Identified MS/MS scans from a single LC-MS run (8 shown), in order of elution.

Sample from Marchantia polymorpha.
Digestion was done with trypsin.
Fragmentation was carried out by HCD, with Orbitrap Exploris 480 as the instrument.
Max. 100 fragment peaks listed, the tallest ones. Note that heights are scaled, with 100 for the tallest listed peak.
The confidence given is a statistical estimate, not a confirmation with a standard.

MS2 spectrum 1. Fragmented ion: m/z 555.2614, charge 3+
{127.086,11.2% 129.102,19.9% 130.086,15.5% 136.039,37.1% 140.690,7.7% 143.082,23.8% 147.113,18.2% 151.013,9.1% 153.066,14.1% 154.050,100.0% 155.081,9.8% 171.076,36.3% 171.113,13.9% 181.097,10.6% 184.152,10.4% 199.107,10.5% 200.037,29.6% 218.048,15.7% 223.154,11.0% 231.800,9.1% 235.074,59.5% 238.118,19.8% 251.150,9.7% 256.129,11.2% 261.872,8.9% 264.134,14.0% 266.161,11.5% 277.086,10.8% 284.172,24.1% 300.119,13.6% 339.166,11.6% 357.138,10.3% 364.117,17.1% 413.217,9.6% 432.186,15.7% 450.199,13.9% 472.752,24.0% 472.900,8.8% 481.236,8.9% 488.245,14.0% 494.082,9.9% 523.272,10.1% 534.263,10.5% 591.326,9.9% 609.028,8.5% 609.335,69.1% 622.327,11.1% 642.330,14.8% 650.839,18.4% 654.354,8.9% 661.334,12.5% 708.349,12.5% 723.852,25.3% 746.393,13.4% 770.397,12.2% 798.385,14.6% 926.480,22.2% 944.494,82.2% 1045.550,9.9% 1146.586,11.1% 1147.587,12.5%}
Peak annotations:
147.11: y1 +K
284.17: y2 +H
413.22: y3 +E
609.34: y5 +PV
746.39: y6 +H
944.49: y8 +PT
472.75: y8(2+)
1045.55: y9 +T
523.27: y9(2+)
1146.59: y10 +T
622.33: y11(2+) +P
650.84: y12(2+) +G
235.07: b2 +SM(ox)
364.12: b3 +E
129.10: y1-H2O
130.09: y1-NH3
266.16: y2-H2O
591.33: y5-H2O
926.48: y8-H2O
642.33: y12-NH3(2+)
171.08: b2-CH4SO
300.12: b3-CH4SO
357.14: b4-CH4SO
238.12: int(GPT-H2O)
256.13: int(GPT)
661.33: int(PTHPVE)
1147.59: y10 iso1
Candidates:
  SM(ox)EGPTTPTHPVEHK - almost certain, 99%

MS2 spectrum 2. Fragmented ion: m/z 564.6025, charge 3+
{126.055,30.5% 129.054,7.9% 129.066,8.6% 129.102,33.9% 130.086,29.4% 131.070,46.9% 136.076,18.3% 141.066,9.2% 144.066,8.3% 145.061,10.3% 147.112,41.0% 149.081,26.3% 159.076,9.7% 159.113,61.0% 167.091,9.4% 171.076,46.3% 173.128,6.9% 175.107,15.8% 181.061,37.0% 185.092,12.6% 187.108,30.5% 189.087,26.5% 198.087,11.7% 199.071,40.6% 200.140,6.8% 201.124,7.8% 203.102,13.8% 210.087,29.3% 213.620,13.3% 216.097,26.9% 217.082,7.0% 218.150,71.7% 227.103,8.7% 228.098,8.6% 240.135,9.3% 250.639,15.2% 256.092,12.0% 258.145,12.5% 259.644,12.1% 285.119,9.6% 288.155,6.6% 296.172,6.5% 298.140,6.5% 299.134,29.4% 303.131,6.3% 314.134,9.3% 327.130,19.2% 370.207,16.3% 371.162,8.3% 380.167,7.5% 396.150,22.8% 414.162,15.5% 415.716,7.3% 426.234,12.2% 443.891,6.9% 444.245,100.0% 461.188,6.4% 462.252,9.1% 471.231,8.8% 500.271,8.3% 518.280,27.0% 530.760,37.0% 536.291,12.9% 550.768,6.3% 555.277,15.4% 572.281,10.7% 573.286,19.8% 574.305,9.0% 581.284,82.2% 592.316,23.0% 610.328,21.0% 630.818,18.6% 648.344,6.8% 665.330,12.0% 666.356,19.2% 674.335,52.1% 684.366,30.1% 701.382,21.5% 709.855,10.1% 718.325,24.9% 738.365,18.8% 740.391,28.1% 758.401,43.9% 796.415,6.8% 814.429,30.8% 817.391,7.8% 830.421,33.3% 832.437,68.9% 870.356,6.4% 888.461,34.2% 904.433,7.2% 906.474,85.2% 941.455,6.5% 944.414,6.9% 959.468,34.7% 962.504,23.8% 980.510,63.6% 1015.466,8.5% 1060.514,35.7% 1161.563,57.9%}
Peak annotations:
147.11: y1 +K
218.15: y2 +A
444.25: y4 +PE
573.29: y5 +E
701.38: y6 +K
830.42: y7 +E
415.72: y7(2+)
959.47: y8 +E
1060.51: y9 +T
530.76: y9(2+)
1161.56: y10 +T
581.28: y10(2+)
630.82: y11(2+) +V
674.34: y12(2+) +S
709.86: y13(2+) +A
738.37: y14(2+) +G
217.08: b2 +ES
129.10: y1-H2O
130.09: y1-NH3
200.14: y2-H2O
201.12: y2-NH3
426.23: y4-H2O
213.62: y4-H2O(2+)
555.28: y5-H2O
941.46: y8-H2O
471.23: y8-H2O(2+)
572.28: y10-H2O(2+)
665.33: y12-H2O(2+)
199.07: b2-H2O
256.09: b3-H2O
327.13: b4-H2O
414.16: b5-H2O
189.09: a2
129.07: int(GA)
141.07: int(AS-H2O)
145.06: int(SG)
159.08: int(AS)
159.11: int(SV-CO)
175.11: int(TT-CO)
185.09: int(TT-H2O)
187.11: int(SV)
198.09: int(SGA-H2O)
203.10: int(TT)
216.10: int(SGA)
227.10: int(EP)
240.14: int(EK-H2O)
258.15: int(EK)
288.16: int(SVT)
298.14: int(PEA)
303.13: int(SGAS)
461.19: int(TTEE)
Candidates:
  ESGASVTTEEKEPEAK - almost certain, 99%

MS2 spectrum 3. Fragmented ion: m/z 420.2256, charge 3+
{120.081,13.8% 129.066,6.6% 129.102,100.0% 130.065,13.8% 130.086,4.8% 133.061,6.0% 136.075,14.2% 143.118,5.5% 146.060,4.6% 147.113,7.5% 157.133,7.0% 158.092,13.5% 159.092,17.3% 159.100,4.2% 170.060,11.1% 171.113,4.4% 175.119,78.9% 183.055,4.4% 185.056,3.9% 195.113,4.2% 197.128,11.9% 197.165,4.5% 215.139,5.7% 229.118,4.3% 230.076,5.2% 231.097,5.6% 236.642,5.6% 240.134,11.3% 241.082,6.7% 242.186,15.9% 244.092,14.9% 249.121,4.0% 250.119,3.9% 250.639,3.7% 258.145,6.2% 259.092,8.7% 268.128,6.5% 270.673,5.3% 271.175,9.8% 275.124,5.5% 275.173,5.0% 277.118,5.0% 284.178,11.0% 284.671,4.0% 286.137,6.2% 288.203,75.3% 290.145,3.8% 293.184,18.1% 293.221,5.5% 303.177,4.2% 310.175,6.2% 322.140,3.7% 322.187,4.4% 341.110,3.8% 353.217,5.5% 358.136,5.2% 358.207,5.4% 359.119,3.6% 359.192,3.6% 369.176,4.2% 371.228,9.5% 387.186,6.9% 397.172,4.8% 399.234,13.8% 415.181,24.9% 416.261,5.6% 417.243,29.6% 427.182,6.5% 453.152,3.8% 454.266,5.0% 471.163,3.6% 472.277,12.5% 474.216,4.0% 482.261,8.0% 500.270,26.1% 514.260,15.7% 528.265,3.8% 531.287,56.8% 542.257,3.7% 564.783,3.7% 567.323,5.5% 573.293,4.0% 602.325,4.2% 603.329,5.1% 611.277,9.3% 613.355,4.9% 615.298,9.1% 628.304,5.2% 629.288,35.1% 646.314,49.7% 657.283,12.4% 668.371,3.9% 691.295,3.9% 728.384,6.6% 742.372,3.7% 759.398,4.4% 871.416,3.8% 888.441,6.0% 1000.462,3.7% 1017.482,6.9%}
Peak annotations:
175.12: y1 +R
288.20: y2 +I
417.24: y3 +E
531.29: y4 +N
646.31: y5 +D
759.40: y6 +I
888.44: y7 +E
1017.48: y8 +E
573.29: y9(2+) +K
242.19: b2 +LK
371.23: b3 +E
500.27: b4 +E
250.64: b4(2+)
613.36: b5 +I
728.38: b6 +D
158.09: y1-NH3
271.18: y2-NH3
399.23: y3-H2O
514.26: y4-NH3
628.30: y5-H2O
629.29: y5-NH3
742.37: y6-NH3
871.42: y7-NH3
1000.46: y8-NH3
564.78: y9-NH3(2+)
353.22: b3-H2O
482.26: b4-H2O
472.28: a4
229.12: int(ID)
230.08: int(DN)
231.10: int(EE-CO)
240.13: int(KE-H2O)
241.08: int(EE-H2O)
244.09: int(NE)
258.15: int(KE)
259.09: int(EE)
341.11: int(DNE-H2O)
359.12: int(DNE)
369.18: int(KEE-H2O)
387.19: int(KEE)
Candidates:
  LKEEIDNEIR - almost certain, 99%

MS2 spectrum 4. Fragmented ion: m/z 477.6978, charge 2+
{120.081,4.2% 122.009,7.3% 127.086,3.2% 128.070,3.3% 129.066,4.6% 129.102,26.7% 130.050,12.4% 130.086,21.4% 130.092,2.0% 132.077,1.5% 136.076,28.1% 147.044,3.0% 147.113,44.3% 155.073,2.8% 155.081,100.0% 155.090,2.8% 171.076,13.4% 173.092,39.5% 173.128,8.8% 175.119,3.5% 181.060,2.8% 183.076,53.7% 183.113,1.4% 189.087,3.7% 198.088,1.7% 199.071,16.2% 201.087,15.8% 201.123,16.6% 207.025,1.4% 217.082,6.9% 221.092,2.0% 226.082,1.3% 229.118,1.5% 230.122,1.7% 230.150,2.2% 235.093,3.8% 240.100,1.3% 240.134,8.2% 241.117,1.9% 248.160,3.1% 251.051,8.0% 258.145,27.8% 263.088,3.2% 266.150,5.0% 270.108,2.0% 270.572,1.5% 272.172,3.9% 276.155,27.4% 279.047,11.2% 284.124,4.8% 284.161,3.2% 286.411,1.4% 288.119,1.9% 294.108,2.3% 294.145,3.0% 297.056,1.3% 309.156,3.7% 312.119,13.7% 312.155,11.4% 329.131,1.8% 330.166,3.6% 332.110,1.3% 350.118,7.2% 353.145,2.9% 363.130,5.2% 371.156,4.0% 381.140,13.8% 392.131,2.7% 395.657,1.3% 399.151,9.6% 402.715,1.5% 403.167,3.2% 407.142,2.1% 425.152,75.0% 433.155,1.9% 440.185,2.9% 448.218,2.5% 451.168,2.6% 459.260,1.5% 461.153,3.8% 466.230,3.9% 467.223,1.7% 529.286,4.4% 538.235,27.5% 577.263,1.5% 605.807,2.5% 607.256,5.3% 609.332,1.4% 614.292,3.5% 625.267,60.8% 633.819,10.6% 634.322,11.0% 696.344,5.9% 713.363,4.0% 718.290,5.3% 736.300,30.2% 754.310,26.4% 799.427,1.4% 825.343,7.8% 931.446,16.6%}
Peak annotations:
147.11: y1 +K
276.16: y2 +E
425.15: y3 +C(mmts)
538.24: y4 +L
625.27: y5 +S
754.31: y6 +E
825.34: y7 +A
201.09: b2 +EA
129.10: y1-H2O
130.09: y1-NH3
258.15: y2-H2O
407.14: y3-H2O
607.26: y5-H2O
736.30: y6-H2O
183.08: b2-H2O
312.12: b3-H2O
399.15: b4-H2O
173.09: a2
173.13: int(SL-CO)
183.11: int(SL-H2O)
189.09: int(ES-CO)
199.07: int(ES-H2O)
201.12: int(SL)
217.08: int(ES)
235.09: int(LC(mmts)-CO)
251.05: int(C(mmts)E-CO)
263.09: int(LC(mmts))
270.11: int(AES-H2O)
279.05: int(C(mmts)E)
288.12: int(AES)
312.16: int(ESL-H2O)
330.17: int(ESL)
332.11: int(SLC(mmts)-H2O)
350.12: int(SLC(mmts))
392.13: int(LC(mmts)E)
Candidates:
  EAESLC(mmts)EK - almost certain, 99%

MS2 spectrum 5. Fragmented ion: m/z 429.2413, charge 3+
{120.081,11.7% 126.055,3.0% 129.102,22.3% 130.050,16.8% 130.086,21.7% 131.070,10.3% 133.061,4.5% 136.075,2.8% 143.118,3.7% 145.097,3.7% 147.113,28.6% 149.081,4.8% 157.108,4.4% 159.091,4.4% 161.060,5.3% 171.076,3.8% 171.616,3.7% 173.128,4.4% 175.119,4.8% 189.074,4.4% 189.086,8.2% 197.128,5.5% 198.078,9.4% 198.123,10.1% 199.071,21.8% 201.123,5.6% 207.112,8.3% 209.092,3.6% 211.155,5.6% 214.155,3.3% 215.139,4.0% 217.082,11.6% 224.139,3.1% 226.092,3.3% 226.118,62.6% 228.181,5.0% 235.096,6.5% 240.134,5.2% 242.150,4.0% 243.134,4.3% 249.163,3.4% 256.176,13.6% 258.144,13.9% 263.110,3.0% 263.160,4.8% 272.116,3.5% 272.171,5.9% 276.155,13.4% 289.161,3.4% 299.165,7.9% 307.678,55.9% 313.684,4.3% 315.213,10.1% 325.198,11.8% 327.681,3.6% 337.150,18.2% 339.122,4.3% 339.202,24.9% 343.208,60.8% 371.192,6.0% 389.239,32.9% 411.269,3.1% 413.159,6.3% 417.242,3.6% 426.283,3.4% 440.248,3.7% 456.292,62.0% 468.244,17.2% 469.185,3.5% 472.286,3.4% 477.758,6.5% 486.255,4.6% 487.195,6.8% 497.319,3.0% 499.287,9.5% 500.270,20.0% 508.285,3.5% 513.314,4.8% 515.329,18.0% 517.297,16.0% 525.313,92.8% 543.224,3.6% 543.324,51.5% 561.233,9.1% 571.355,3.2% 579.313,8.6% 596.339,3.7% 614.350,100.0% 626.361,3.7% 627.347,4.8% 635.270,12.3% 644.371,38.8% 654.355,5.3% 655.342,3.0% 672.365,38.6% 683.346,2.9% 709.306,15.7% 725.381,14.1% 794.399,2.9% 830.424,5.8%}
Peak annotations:
147.11: y1 +K
276.16: y2 +E
389.24: y3 +L
517.30: y4 +Q
614.35: y5 +P
307.68: y5(2+)
830.42: y7 +SE
256.18: b2 +RV
343.21: b3 +S
456.29: b4 +L
543.32: b5 +S
672.37: b6 +E
129.10: y1-H2O
130.09: y1-NH3
258.14: y2-H2O
499.29: y4-H2O
500.27: y4-NH3
596.34: y5-H2O
299.17: y5-NH3(2+)
725.38: y6-H2O
120.08: b2-NH3(2+)
325.20: b3-H2O
525.31: b5-H2O
263.16: b5-H2O(2+)
654.36: b6-H2O
655.34: b6-NH3
327.68: b6-H2O(2+)
228.18: a2
315.21: a3
515.33: a5
644.37: a6
173.13: int(SL-CO)
189.09: int(SE-CO)
198.12: int(PQ-CO)
199.07: int(SE-H2O)
201.12: int(SL)
214.16: int(QL-CO)
215.14: int(LE-CO)
217.08: int(SE)
226.12: int(PQ)
242.15: int(QL)
243.13: int(LE)
339.20: int(PQL)
371.19: int(QLE)
468.24: int(EPQL)
Candidates:
  RVSLSEPQLEK - almost certain, 99%

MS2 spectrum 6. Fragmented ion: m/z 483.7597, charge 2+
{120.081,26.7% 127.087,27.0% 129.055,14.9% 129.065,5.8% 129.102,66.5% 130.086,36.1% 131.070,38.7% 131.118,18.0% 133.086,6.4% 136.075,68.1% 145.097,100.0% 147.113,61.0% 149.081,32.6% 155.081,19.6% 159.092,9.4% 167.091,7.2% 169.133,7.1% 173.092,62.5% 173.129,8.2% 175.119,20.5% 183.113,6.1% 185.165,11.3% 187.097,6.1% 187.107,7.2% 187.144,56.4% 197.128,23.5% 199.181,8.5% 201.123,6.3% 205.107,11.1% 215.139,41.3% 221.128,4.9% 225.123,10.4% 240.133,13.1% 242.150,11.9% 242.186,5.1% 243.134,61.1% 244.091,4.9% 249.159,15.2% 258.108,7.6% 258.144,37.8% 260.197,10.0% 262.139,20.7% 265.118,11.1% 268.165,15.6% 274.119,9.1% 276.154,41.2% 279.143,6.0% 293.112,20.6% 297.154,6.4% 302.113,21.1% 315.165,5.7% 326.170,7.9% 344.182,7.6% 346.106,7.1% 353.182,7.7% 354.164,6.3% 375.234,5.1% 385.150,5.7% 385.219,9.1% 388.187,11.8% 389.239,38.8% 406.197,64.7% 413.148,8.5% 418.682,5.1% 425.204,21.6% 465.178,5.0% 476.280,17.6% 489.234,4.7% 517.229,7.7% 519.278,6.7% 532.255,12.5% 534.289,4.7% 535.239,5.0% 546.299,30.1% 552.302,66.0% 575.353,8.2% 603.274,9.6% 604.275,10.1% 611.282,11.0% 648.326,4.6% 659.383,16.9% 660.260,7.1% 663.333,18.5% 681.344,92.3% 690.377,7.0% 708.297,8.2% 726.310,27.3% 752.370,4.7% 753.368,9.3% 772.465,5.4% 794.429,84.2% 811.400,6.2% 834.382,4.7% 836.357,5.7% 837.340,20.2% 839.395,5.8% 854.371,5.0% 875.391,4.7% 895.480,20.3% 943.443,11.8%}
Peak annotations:
147.11: y1 +K
276.15: y2 +E
389.24: y3 +L
552.30: y4 +Y
681.34: y5 +E
794.43: y6 +L
895.48: y7 +T
173.09: b2 +AT
129.10: y1-H2O
130.09: y1-NH3
258.14: y2-H2O
534.29: y4-H2O
663.33: y5-H2O
155.08: b2-H2O
268.17: b3-H2O
145.10: a2
326.17: int(TLE-H2O)
344.18: int(TLE)
388.19: int(LEY-H2O)
406.20: int(LEY)
519.28: int(LEYL)
535.24: int(EYLE)
136.08: immonium Y
Candidates:
  ATLEYLEK - almost certain, 99%

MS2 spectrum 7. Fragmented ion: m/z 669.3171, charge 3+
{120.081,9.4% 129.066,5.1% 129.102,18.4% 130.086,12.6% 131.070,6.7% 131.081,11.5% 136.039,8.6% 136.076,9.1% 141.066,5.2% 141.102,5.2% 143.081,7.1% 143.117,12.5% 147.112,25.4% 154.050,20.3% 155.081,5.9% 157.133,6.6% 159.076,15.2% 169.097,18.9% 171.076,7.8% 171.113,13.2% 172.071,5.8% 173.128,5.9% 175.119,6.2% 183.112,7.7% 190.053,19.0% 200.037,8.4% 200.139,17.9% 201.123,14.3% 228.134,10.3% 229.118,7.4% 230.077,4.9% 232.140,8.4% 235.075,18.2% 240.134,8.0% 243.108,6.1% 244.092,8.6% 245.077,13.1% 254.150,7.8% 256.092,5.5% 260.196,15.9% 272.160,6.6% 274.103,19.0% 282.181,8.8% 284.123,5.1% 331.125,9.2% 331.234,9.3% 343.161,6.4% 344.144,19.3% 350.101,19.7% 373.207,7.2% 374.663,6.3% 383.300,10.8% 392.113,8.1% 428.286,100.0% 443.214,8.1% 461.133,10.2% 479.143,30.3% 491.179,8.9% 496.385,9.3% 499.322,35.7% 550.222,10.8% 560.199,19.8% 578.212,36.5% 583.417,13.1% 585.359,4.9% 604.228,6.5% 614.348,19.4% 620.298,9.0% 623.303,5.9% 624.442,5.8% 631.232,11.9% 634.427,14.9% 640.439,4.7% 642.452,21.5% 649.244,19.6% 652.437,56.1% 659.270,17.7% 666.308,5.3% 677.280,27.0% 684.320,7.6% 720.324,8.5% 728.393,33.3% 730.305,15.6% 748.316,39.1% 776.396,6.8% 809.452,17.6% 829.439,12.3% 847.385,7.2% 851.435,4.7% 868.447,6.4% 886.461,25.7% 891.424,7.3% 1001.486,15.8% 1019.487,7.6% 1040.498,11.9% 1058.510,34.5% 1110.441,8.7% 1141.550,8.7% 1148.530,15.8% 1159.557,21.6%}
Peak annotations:
147.11: y1 +K
260.20: y2 +L
331.23: y3 +A
428.29: y4 +P
499.32: y5 +A
614.35: y6 +D
728.39: y7 +N
829.44: y8 +T
886.46: y9 +G
1001.49: y10 +D
1058.51: y11 +G
1159.56: y12 +T
235.08: b2 +SM(ox)
350.10: b3 +D
479.14: b4 +E
578.21: b5 +V
677.28: b6 +V
748.32: b7 +A
847.39: b8 +V
129.10: y1-H2O
130.09: y1-NH3
868.45: y9-H2O
1040.50: y11-H2O
1141.55: y12-H2O
171.08: b2-CH4SO
461.13: b4-H2O
560.20: b5-H2O
659.27: b6-H2O
684.32: b7-CH4SO
730.31: b7-H2O
720.32: a7
131.08: int(TG-CO)
141.07: int(TG-H2O)
141.10: int(AP-CO)
143.12: int(VA-CO)
159.08: int(TG)
169.10: int(AP)
171.11: int(VA)
173.13: int(VT-CO)
183.11: int(VT-H2O)
201.12: int(VT)
229.12: int(EV)
230.08: int(ND)
240.13: int(APA)
245.08: int(DE)
254.15: int(AVT-H2O)
256.09: int(TGD-H2O)
272.16: int(AVT)
274.10: int(TGD)
282.18: int(PAL)
284.12: int(DAP)
331.13: int(TND)
344.14: int(DEV)
392.11: int(M(ox)DE)
443.21: int(DEVV)
491.18: int(M(ox)DEV)
Candidates:
  SM(ox)DEVVAVTGDGTNDAPALK - almost certain, 99%

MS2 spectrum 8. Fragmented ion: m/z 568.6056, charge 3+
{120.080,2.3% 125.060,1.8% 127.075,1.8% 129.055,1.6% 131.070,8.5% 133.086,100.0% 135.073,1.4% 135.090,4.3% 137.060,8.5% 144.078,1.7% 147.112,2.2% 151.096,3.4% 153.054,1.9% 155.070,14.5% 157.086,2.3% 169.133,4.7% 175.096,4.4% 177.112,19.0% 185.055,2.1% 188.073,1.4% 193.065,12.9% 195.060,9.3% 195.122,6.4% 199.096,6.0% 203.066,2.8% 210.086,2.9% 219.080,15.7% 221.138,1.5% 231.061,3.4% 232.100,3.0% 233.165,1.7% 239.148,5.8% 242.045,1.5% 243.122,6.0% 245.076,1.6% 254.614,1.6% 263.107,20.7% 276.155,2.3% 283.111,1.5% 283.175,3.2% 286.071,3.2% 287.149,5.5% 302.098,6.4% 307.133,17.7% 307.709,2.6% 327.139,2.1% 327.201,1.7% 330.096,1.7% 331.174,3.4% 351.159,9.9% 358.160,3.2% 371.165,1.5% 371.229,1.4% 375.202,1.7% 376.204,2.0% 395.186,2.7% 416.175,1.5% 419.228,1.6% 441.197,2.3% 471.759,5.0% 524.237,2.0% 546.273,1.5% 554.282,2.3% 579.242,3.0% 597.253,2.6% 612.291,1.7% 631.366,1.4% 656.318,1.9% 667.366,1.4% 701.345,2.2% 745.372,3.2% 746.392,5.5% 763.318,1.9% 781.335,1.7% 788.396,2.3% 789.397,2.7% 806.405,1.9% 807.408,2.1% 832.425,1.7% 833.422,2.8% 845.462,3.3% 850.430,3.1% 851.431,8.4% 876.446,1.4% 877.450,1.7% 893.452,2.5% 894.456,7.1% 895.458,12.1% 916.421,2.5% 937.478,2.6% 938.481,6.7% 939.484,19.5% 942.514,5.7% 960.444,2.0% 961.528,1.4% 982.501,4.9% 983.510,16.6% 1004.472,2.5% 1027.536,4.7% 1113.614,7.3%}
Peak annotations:
147.11: y1 +K
276.16: y2 +E
195.12: y3(2+) +I
631.37: y5 +EL
746.39: y6 +D
845.46: y7 +V
942.51: y8 +P
471.76: y8(2+)
231.06: b2 +DD
302.10: b3 +A
371.23: y3-H2O
203.07: a2
Candidates:
  DDAMSELPVDELIEK - highly likely, 90%